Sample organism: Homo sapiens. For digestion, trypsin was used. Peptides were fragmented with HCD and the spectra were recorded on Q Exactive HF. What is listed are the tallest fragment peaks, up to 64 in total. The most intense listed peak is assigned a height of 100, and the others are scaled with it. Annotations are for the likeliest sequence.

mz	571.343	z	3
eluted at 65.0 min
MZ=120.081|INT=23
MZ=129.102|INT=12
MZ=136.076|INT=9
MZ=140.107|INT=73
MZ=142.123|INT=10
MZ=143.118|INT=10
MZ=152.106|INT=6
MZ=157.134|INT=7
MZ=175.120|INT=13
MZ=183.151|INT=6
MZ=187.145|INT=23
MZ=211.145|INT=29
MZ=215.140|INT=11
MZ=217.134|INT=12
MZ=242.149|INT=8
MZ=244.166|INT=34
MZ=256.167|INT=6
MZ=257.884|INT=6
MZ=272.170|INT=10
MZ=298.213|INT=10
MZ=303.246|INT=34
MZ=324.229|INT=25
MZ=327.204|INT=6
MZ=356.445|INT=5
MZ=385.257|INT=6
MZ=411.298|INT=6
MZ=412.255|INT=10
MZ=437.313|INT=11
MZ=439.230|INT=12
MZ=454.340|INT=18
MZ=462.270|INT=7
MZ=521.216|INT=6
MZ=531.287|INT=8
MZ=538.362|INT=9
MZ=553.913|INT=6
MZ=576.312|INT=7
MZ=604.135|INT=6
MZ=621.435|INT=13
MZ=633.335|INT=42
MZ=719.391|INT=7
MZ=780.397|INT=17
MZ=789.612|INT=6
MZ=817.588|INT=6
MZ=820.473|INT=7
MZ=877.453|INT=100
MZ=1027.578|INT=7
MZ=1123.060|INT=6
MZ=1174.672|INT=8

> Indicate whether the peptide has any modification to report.
Yes, it is modified: propionylation on K7.

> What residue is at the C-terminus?
Arginine [R].

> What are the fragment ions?
F immonium at 120.08, y1 at 175.12, a2 at 187.15, b2 at 215.14, int(PLI) at 324.23, int(ILK[+56.0262]) at 411.30, int(PLIL) at 437.31, y8²⁺ at 439.23, y4 at 462.27, y9²⁺ at 531.29, b5 at 538.36, y5 at 576.31, int(PLILK[+56.0262]) at 621.44, y6 at 633.34, y7 at 780.40, y8 at 877.45, y10 at 1174.67

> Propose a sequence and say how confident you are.
1) LTPLILK[+56.0262]PFGNSISR: 0.90